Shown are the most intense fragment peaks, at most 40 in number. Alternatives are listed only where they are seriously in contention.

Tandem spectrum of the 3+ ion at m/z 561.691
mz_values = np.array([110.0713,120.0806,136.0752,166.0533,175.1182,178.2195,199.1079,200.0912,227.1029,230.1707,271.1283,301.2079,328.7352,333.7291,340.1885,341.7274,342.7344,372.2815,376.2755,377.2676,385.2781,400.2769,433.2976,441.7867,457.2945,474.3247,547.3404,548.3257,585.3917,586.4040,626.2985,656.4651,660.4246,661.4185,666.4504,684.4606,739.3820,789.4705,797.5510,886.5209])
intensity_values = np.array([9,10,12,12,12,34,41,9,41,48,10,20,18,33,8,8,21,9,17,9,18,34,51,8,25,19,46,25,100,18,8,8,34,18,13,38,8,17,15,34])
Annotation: 199.1079 int. PE-28; 227.1029 int. PE; 230.1707 cleaved tag; 333.7291 b5-18(2+); 340.1885 int. IPE; 342.7344 b5(2+); 376.2755 y1; 433.2976 y2; 547.3404 y3; 585.3917 b4; 656.4651 a5; 660.4246 y4; 666.4504 b5-18; 684.4606 b5; 789.4705 y5; 797.5510 b6; 886.5209 y6
Sequence: AVGK(tmt)VIPELNGK(tmt) - 0.99
Formula: C71[13C]8H137N17[15N]2O20; Calculated monoisotopic mass: 1682.0496 Da; Bonds covered: 8 of 11; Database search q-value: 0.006; Order taken from the database: A1-K4

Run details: In terms of species, the sample is from Mus musculus. Sample details: run type: fraction series; material: tibialis anterior muscle. The digest was prepared with trypsin. Setup: LTQ Orbitrap Elite, HCD.